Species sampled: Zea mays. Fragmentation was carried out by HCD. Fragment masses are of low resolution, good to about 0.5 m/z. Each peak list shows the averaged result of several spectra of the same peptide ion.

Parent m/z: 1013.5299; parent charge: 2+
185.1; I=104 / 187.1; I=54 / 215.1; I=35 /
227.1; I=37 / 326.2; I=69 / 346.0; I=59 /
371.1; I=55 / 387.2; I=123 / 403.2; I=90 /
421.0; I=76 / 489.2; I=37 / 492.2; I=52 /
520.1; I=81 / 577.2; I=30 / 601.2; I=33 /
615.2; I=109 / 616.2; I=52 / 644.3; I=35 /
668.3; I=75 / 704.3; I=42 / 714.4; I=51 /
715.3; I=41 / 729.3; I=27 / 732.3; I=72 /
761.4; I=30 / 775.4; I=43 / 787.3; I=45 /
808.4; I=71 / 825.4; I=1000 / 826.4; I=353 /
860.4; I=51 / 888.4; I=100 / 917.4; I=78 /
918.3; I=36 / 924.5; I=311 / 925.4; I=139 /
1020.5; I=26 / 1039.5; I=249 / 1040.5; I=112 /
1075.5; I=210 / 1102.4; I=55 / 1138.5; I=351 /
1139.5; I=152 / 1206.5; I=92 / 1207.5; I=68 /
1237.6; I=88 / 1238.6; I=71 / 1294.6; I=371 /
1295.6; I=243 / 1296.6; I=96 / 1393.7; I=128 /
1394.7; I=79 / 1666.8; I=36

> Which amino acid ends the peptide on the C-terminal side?
R, that is, arginine.

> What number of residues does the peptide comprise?
A total of 19 residues.

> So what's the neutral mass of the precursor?
Applying (m/z − 1.00728) × 2 yields 2025.045 Da.

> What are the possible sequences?
VIM(ox)GSEVGVVDVPPEDVLR [very high, 99%]

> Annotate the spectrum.
825.4 (y_7), 1294.6 (y_12), 826.4 (y_7 iso1), 1138.5 (y_10), 924.5 (y_8), 1039.5 (y_9), 1295.6 (y_12 iso1), 1139.5 (y_10 iso1), 925.4 (y_8 iso1), 1393.7 (y_13), 387.2 (y_3), 1040.5 (y_9 iso1), 615.2 (b_6-18), 185.1 (a_2), 888.4 (b_9), 1237.6 (y_11), 520.1 (y_9^2+), 1394.7 (y_13 iso1), 732.3 (b_7), 808.4 (y_7-17), 1238.6 (y_11 iso1), 1102.4 (b_11), 714.4 (b_7-18), 860.4 (a_9), 704.3 (a_7), 1666.8 (y_16), 761.4 (a_8)

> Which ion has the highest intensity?
The peak at m/z 825.4 belongs to y_7, i.e. the last 7 residues (PPEDVLR), charge 1+.

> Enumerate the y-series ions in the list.
y3, y7, y8, y9, y10, y11, y12, y13 and y16.